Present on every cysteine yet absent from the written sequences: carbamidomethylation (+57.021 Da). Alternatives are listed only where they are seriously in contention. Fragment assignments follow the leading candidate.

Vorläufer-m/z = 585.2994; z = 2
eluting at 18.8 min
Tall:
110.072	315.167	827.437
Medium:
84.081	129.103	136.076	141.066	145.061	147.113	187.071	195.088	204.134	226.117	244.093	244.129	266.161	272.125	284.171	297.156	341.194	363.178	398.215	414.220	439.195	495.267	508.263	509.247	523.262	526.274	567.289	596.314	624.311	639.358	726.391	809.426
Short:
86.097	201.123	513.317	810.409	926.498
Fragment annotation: 84.081 -> Imm-K-17, 86.097 -> Imm-L/I, 110.072 -> Imm-H, 129.103 -> y1-18, 147.113 -> y1, 187.071 -> b2, 195.088 -> int(GH), 201.123 -> int(VT), 204.134 -> y2, 244.093 -> b3, 272.125 -> int(N[+0.9840]GV), 341.194 -> y3, 398.215 -> y4, 414.220 -> y8^2, 509.247 -> y5-17, 526.274 -> y5, 639.358 -> y6, 726.391 -> y7, 809.426 -> y8-18, 810.409 -> y8-17, 827.437 -> y8, 926.498 -> y9
Interpretation: AN[+0.9840]GVTSLQGHGK
Confidence: 75%
Next best: AN[+0.9840]GVTSIQGHGK (20%)
Neutral mass: 1168.584 Da

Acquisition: Protein digestion was performed with trypsin. Spectra were acquired by HCD fragmentation; the instrument was Q Exactive.